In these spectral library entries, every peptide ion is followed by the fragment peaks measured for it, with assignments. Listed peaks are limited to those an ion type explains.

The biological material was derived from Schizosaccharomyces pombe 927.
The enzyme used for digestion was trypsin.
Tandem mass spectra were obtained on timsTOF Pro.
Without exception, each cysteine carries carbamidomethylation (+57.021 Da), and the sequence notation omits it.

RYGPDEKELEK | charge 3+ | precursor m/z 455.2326
258.146 [13][y2-H2O]  377.191 [23][b3]  379.706 [7][y6-NH3 2+]
457.228 [7][b4-NH3]  500.271 [9][y4-H2O]  518.286 [43][y4]
544.771 [21][b9 2+]  572.252 [25][b5-NH3]  589.273 [100][b5]
646.373 [12][y5]  690.323 [18][a6]  718.309 [9][b6]
846.416 [9][b7]  890.451 [6][y7]  975.453 [25][b8]
Reliability: 99%

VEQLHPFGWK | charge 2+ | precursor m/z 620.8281
229.120 [6][b2]  333.190 [5][y2]  357.178 [18][b3]
390.209 [9][y3]  488.230 [8][int. PFGW]  508.252 [7][int. EQLH]
537.282 [13][y4]  562.295 [14][y9-H2O 2+]  579.325 [20][a5]
607.320 [13][b5]  612.314 [3][precursor-NH3 2+]  634.334 [100][y5]
771.397 [13][y6]  884.477 [10][y7]  1012.549 [9][y8]
Reliability: 99%

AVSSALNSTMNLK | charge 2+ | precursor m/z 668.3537
246.109 [16][int. SSA]  374.240 [11][y3]  398.198 [13][b5-H2O]
529.298 [17][b6]  606.334 [33][y5]  693.356 [53][y6]
790.378 [23][y7-NH3]  807.403 [100][y7]  920.489 [64][y8]
991.522 [39][y9]  1061.525 [9][y10-NH3]  1078.566 [29][y10]
1165.584 [12][y11]
Reliability: 99%

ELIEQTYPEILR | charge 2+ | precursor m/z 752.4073
243.131 [22][b2]  356.217 [27][b3]  371.191 [11][int. IEQ]
390.163 [7][int. YPE]  395.727 [16][y6 2+]  566.287 [13][y9-NH3 2+]
610.361 [16][y5-NH3]  613.320 [7][b5]  627.379 [74][y5]
696.353 [24][b6-H2O]  714.362 [8][b6]  790.438 [43][y6]
891.494 [85][y7]  1001.531 [33][y8-H2O]  1019.556 [100][y8]
1148.592 [47][y9]  1261.669 [8][y10]
Reliability: 99%

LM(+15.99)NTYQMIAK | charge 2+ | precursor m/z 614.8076
261.129 [11][b2]  363.131 [11][int. M(+15.99)NT]  462.274 [27][y4]
507.220 [24][int. NTYQ]  549.759 [12][y9-NH3 2+]  550.259 [14][y9-NH3 2+ isotope]
558.264 [25][y9 2+]  582.803 [23][precursor-CH4SO 2+]  583.306 [29][precursor-CH4SO 2+ isotope]
590.335 [17][y5]  753.393 [100][y6]  837.421 [13][y7-NH3]
854.447 [39][y7]  968.486 [100][y8]
Reliability: 99%